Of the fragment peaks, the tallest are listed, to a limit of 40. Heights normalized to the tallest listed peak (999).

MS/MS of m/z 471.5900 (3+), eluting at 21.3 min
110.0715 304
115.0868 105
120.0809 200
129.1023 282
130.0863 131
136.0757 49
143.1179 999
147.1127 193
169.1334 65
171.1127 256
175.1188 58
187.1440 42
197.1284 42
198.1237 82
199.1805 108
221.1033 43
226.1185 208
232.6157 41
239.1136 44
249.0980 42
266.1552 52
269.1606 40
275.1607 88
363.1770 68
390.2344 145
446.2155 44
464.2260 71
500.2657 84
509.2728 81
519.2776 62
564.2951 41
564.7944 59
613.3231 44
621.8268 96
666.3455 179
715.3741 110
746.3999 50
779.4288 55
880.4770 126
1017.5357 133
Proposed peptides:
* AVPQHTIFESGVK - 99%
Modified residues: none | Chemical formula: C64H101N17O19 | Bonds covered: 8 of 12 | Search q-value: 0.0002 | Protein match: Tryptophan synthase beta chain 2 (trpB2, O27520)
Ion assignments:
110.0715  imm(H)
120.0809  imm(F)
129.1023  y1-H2O
130.0863  y1-NH3
143.1179  a2
147.1127  y1
169.1334  int(VP-CO)
171.1127  b2
197.1284  int(VP)
198.1237  int(PQ-CO)
221.1033  int(HT-H2O)
226.1185  int(PQ)
239.1136  int(HT)
363.1770  int(PQH)
390.2344  y4
464.2260  int(PQHT)
500.2657  y9-H2O^2+
509.2728  y9^2+
519.2776  y5
564.2951  y10-H2O^2+
621.8268  y11^2+
666.3455  y6
779.4288  y7
880.4770  y8
1017.5357  y9

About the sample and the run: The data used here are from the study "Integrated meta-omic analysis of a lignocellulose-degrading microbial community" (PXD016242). Experimental condition: organism: SEM1b microbial consortium (Ruminiclostridium thermocellum, Coprothermobacter proteolyticus, Methanothermobacter thermautotrophicus and others); material: cells from culture; medium: spruce cellulose medium; time: 23 h. The enzyme used for digestion was trypsin. Precursors were fragmented using HCD; instrument: Q Exactive.